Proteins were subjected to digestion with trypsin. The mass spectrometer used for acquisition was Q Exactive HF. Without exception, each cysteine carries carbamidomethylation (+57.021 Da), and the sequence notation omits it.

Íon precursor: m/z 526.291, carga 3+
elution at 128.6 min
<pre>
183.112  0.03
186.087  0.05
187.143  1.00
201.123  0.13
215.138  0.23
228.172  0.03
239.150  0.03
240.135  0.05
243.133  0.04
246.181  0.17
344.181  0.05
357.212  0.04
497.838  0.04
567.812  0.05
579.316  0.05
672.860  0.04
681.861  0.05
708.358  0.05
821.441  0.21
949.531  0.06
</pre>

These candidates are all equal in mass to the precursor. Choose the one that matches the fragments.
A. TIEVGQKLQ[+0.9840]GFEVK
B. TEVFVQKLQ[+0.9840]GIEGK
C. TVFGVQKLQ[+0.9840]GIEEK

A, that is, TIEVGQKLQ[+0.9840]GFEVK.

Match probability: 0.99
What each peak is: 186.087 int(GQ) | 187.143 a2 | 215.138 b2 | 228.172 y2-H2O | 243.133 int(IE) | 246.181 y2 | 344.181 b3 | 357.212 y3-H2O | 567.812 y10++ | 579.316 y5 | 672.860 y12-H2O++ | 681.861 y12++ | 708.358 y6 | 821.441 y7 | 949.531 y8